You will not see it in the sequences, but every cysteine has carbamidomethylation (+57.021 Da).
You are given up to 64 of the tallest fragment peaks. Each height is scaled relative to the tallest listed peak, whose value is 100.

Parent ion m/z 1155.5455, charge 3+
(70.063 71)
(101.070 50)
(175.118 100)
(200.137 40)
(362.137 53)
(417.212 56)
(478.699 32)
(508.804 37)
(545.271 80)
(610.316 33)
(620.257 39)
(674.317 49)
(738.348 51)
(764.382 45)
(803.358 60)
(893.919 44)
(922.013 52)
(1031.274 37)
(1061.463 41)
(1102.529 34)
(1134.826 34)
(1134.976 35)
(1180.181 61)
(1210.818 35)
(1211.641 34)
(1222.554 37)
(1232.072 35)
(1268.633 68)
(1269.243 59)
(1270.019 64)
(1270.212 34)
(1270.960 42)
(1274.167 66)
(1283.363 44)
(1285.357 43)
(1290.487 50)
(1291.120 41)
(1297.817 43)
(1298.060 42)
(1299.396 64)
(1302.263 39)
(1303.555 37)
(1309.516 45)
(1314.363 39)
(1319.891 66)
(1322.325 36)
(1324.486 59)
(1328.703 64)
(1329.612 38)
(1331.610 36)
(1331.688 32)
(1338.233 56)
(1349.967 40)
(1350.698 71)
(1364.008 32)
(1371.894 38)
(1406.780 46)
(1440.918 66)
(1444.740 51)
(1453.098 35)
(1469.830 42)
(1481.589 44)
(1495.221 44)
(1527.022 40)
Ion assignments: y1 = 175.118, y3 = 417.212, y4 = 545.271, y5 = 674.317, y6 = 803.358, y8 = 1102.529, y10 = 1331.610, y12(2+) = 764.382, b3 = 362.137, b11 = 1061.463, P immonium = 70.063, Q immonium = 101.070
First choice: DM(ox)VGSGALDAQPLLDYFQPVTQWLEEQNQR (confidence 90%)
Modifications: oxidation on M2; Chemical formula: C152H230N40O51S; Calculated mass: 3463.6354 Da; Intensity explained: 22%; Neutral mass: 3463.615 Da; Residues the ladder does not order: D1-V3, G4-Q11, P12-Q18, P19-V20, T21-Q22, W23-L24, N28-Q29

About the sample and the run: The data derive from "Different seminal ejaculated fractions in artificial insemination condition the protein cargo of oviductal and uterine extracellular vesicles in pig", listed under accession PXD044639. The analysed material came from Sus scrofa domesticus. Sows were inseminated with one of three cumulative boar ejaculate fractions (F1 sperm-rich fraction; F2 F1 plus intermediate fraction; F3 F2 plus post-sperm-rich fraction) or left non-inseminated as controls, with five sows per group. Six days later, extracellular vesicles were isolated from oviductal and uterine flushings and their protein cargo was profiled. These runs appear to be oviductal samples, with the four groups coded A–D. Experimental condition: strain: Large White x Landrace crossbred sows; time: day 6 after onset of estrus or insemination; method: Agilent 6550 Q-TOF, reversed-phase C18, positive ESI, auto MS/MS. Digestion: trypsin. Precursors were fragmented using CID.